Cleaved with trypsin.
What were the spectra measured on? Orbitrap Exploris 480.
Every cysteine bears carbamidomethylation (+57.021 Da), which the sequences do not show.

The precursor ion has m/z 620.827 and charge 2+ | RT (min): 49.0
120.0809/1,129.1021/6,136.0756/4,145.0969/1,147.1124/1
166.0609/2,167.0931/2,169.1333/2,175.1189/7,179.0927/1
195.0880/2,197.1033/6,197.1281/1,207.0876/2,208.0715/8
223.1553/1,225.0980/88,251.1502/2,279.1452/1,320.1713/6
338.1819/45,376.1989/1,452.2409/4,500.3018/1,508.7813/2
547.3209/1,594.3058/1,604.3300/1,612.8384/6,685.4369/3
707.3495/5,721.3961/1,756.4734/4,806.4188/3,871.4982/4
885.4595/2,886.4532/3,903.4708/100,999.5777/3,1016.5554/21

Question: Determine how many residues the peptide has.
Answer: A total of 11 residues.

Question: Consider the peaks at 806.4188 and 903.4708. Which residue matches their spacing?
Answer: The observed gap, 97.0520, agrees with the residue mass of proline (P), 97.0528.

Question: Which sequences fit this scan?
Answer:
#1 SHLPVCTSALR [99%]

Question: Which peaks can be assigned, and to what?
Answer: internal-PV-CO = 169.13; y1 = 175.12; a2 = 197.10; internal-PV = 197.13; b2-H2O = 207.09; internal-HL-CO = 223.16; b2 = 225.10; internal-HL = 251.15; b3-H2O = 320.17; b3 = 338.18; y8 2+ = 452.24; y9 2+ = 508.78; y5 = 547.32; y6 = 707.35; y7 = 806.42; y8-H2O = 885.46; y8-NH3 = 886.45; y8 = 903.47; y9 = 1016.56

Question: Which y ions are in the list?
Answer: y1, y5, y6, y7, y8 and y9.

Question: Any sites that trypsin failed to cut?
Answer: There are none.

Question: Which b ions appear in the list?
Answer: b2 and b3.

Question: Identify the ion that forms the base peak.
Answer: m/z 903.4708 is due to y8, that is, the last 8 residues (PVCTSALR), charge 1+.